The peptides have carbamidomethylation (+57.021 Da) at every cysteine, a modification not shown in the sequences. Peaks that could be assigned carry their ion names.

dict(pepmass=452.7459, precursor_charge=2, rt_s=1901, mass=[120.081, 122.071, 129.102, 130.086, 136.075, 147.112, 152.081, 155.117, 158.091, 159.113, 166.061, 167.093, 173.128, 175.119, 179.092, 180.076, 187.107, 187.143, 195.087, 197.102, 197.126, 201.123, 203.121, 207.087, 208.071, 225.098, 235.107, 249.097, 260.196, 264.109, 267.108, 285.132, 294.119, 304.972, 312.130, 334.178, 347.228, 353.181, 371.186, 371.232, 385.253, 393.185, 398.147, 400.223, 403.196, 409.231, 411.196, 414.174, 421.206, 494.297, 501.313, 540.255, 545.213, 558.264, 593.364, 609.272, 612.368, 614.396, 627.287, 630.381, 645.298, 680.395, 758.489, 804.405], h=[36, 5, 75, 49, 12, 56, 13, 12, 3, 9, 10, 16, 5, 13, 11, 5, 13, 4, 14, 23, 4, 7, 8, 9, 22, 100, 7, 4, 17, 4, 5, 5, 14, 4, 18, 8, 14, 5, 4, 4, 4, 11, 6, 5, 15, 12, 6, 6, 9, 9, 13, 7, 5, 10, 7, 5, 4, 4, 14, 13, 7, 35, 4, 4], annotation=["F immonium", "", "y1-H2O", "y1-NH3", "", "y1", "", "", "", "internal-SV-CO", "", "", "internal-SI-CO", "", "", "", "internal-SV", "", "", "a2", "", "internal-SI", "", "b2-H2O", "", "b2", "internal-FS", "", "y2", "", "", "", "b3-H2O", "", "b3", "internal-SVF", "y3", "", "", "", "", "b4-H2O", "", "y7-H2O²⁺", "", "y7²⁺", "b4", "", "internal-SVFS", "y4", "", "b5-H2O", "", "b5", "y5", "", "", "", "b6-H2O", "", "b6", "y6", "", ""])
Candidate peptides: {"SHSVFSIK": 0.99}
Elemental formula: C41H65N11O12; Mass error: -4.6 ppm; Bond coverage: 7 of 7; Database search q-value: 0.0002; Observed mass: 903.477 Da

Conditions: Sample organism: Mus musculus. Sample details: material: male germ cells; fraction: fraction 4. Proteins were digested with trypsin. Instrument and fragmentation method: Q Exactive HF, HCD.